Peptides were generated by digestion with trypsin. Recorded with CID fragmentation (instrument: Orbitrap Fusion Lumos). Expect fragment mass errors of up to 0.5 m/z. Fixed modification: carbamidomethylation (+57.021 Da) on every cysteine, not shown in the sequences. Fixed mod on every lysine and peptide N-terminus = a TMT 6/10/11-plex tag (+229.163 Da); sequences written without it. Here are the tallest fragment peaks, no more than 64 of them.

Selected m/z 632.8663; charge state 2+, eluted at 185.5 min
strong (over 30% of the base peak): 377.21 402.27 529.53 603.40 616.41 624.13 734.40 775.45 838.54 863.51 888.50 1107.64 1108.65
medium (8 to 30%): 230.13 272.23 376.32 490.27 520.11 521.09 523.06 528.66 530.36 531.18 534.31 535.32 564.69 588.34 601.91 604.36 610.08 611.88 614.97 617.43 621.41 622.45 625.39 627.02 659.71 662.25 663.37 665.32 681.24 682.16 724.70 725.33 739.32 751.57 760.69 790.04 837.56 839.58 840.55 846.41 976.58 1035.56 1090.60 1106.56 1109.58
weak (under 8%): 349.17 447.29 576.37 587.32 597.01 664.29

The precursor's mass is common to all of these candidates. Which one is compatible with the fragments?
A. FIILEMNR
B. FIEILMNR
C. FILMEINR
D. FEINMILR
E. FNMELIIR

The answer is FILMEINR, option C.

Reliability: secure
What each peak is:
a1 349.17
b1 377.21
y3 402.27
b2 490.27
b3 603.40
b3 M+1 604.36
parent-H2O^2 624.13
y5 662.25
y5 M+1 663.37
b4 734.40
y6 775.45
b5 863.51
y7 888.50
b6 976.58
b7 1090.60